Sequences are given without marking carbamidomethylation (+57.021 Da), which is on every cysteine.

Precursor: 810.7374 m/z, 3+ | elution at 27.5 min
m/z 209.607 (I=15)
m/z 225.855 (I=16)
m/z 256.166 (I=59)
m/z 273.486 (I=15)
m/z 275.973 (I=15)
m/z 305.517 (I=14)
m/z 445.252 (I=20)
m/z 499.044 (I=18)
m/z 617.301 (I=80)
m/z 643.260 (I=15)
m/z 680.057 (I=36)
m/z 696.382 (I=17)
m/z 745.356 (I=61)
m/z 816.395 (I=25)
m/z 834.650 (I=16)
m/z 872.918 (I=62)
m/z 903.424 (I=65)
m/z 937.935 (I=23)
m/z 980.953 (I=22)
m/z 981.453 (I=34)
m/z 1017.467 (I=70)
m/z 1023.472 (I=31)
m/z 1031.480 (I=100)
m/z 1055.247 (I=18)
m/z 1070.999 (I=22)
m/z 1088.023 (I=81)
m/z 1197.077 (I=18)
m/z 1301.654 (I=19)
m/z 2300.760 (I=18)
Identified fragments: 445.252: y4 | 617.301: y6 +GD | 745.356: y7 +Q | 816.395: y8 +A | 903.424: y9 +S | 1017.467: y10 +N | 872.918: y17^2+ | 980.953: y19^2+ +SE | 1031.480: y20^2+ +T | 1088.023: y21^2+ +L | 256.166: b3 +AAI | 981.453: y19^2+ 13C
Shortlist:
#1 AAILTSEGQRDSAINSAQGDAQAR 90%
Mods: none; Molecular formula: C97H164N34O39; Monoisotopic mass: 2429.1895 Da; Error: +0.4 ppm; Intensity explained: 68%; Organism: Synechocystis sp.; Residues whose order the peaks leave open: A1-I3, S6-E7, G8-I14, G19-D20, A21-R24

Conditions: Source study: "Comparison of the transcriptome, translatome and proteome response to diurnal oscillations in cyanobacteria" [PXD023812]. The sample was sourced from Synechocystis sp. PCC 6803 substr. GT-I. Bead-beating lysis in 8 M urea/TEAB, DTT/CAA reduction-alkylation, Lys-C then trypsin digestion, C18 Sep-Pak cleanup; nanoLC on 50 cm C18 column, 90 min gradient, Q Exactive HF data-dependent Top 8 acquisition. Experimental condition: strain: PCC 6803 substrain GT-I; material: cells; medium: BG-11; setting: turbidostat photobioreactor, artificial day-night light regime, 7% CO2. Protein digestion was performed with trypsin. Instrument: Q Exactive HF; fragmentation: HCD.